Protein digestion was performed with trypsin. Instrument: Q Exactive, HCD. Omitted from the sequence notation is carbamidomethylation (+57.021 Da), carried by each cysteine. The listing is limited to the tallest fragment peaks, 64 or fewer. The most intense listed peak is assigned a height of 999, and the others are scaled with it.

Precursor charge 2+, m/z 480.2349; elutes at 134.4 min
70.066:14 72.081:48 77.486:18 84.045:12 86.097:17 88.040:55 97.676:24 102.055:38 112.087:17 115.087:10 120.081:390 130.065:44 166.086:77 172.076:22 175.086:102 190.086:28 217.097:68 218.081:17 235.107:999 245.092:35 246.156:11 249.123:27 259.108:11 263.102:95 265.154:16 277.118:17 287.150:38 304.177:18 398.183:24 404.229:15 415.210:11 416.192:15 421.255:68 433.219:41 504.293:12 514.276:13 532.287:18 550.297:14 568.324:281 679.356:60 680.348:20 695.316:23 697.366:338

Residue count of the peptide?
It contains 7 residues.

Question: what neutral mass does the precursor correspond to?
958.455 Da [(m/z − 1.00728) × 2].

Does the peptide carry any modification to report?
No modifications to list.

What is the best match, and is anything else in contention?
DFEFRVF
ID confidence: very strong, 99%

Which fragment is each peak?
y1 at 166.086, y2 at 265.154, y3 at 421.255, y4 at 568.324, y5 at 697.366, b2 at 263.102, b5 at 695.316, y3-17 at 404.229, y5-18 at 679.356, b2-18 at 245.092, a1 at 88.040, a2 at 235.107, internal FE-28 at 249.123, internal FE-18 at 259.108, internal FE at 277.118, internal FR at 304.177, internal EFR-18 at 415.210, internal EFR at 433.219, internal EFRV at 532.287, V immonium at 72.081, E-18 immonium at 84.045, E immonium at 102.055, R-17 immonium at 112.087, F immonium at 120.081